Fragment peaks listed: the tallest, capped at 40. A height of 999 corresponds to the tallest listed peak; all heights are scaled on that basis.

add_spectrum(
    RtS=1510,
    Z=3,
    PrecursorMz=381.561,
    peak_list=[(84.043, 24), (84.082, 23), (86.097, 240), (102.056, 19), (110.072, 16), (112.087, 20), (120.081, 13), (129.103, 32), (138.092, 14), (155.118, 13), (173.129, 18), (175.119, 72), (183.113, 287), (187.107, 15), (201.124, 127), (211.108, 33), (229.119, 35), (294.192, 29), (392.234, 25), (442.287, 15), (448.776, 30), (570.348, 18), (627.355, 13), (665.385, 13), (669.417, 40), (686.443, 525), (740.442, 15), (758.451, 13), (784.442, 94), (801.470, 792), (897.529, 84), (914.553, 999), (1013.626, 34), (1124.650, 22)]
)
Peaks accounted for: 175.12 [y1]; 294.19 [y4^2+]; 686.44 [y5]; 801.47 [y6]; 914.55 [y7]; 1013.63 [y8]; 229.12 [b2]; 442.29 [y3-NH3]; 570.35 [y4-NH3]; 669.42 [y5-NH3]; 784.44 [y6-NH3]; 392.23 [y6-H2O^2+]; 897.53 [y7-NH3]; 448.78 [y7-H2O^2+]; 211.11 [b2-H2O]; 102.06 [a1]; 201.12 [a2]; 84.08 [imm K-NH3]; 86.10 [imm L/I]; 112.09 [imm R-NH3]
Interpretation: EVLDVQKRR, 0.99
Intensity explained: 87%; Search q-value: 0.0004; Species: Homo sapiens; Measured neutral mass: 1141.661 Da; Residues whose order the peaks leave open: Q6-R8

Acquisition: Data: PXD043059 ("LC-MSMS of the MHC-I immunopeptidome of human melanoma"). Sample from Homo sapiens. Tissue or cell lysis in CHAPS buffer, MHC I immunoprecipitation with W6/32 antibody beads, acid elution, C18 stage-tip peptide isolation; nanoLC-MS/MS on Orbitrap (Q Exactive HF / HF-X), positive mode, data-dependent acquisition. Experimental condition: extract: MHC class I immunoprecipitated peptides. No digest: the peptides were measured without adding a protease.